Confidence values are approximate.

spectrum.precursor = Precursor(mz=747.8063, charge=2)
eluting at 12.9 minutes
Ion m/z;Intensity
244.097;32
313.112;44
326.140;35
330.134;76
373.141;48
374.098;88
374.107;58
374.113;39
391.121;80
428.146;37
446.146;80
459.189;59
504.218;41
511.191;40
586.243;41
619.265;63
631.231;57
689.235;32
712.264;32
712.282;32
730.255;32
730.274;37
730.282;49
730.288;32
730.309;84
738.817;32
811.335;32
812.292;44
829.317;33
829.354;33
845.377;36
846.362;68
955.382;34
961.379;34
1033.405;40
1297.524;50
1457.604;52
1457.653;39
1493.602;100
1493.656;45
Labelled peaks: 244.097 (b2); 391.121 (b3); 504.218 (b4); 846.362 (b7); 961.379 (b8); 330.134 (y4-H2O); 446.146 (y5-NH3); 631.231 (y7-H2O); 730.309 (y8-H2O); 374.098 (b3-NH3); 730.274 (b6-NH3); 829.354 (b7-NH3); 738.817 (p-H2O^2)
Peptide call: QDM(ox)INEVDADGNGT
Estimated probability: 90%
Calculated mass: 1493.5940 Da
Precursor error: +2.7 ppm
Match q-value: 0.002
Protein: Calmodulin-1 (CALM1, P0DP23)
Taxon: Homo sapiens
Observed mass: 1493.598 Da
Order not fixed by the main ion series: Q1-D2, N5-V7, A9-T14

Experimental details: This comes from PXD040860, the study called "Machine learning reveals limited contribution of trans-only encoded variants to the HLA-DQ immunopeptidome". Derived from Homo sapiens. Experimental condition: run type: fraction series; strain: IHW09023; material: HLA-homozygous B lymphoblastoid cells; medium: RPMI with 15% fetal bovine serum and sodium pyruvate; extract: HLA-DQ-bound peptides (SPVL3 antibody affinity eluate); fraction: RP-HPLC fraction 18. No protease step here; the peptides were measured undigested. The measurements were made on TripleTOF 5600.